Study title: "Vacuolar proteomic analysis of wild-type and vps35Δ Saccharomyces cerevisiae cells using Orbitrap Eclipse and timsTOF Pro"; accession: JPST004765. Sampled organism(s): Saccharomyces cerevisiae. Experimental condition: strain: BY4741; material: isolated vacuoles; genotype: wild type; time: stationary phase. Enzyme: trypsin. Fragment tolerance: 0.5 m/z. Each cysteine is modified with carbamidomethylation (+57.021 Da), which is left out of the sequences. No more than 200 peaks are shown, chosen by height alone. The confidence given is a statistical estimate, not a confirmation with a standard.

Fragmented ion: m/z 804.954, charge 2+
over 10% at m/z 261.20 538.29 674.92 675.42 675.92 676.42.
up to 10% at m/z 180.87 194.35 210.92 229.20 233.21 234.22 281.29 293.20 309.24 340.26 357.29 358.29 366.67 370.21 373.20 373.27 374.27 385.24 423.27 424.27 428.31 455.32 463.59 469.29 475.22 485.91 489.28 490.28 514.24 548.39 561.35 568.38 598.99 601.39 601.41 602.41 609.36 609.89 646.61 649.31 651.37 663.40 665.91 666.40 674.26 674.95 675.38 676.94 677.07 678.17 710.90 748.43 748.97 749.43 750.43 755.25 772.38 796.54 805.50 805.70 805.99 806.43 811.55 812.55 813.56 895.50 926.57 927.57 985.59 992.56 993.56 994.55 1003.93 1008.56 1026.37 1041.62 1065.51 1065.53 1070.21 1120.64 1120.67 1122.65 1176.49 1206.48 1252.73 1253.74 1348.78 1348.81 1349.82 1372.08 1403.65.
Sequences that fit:
1. IFPPIDDPLPFKPL [confident]
Mods: none
Elemental formula: C81H121N15O19
Share of listed intensity explained: 34%
Bonds covered: 5 of 13
Protein match: Diacylglycerol pyrophosphate phosphatase 1 (DPP1, Q05521)
Species: Saccharomyces cerevisiae
Cleavage: one end was not made by the enzyme
Residues whose order the peaks leave open: P3-I5, P8-K12, P13-L14
Ion assignments: 229.20 y2, 261.20 b2, 568.38 b5, 665.91 y12-H2O 2+, 674.92 y12 2+, 748.43 y13 2+, 811.55 y7, 812.55 y7 isotope